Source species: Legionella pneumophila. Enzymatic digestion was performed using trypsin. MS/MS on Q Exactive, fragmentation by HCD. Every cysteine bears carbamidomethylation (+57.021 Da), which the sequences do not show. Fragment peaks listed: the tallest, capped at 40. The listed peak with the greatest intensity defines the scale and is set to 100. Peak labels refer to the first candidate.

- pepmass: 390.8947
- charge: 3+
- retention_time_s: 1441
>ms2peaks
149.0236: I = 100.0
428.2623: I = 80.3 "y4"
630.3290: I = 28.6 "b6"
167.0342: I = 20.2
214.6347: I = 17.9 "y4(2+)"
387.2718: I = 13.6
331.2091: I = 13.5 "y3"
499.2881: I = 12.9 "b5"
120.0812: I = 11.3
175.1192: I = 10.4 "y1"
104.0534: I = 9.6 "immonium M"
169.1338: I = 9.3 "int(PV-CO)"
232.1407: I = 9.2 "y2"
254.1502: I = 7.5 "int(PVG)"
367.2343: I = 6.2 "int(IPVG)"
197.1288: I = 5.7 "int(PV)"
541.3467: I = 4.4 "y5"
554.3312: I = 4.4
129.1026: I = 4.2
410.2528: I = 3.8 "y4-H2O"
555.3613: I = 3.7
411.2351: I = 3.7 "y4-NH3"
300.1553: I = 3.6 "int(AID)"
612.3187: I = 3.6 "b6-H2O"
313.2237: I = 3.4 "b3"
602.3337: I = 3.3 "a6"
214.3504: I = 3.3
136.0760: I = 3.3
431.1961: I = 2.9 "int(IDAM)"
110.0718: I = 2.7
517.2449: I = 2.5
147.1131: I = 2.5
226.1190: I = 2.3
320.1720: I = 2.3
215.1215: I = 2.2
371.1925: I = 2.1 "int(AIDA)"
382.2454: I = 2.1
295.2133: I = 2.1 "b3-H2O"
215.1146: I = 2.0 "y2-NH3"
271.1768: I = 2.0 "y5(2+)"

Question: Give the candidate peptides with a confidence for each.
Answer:
- KAIDAMIPVGR	very high

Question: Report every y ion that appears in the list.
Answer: y1, y2, y3, y4 and y5.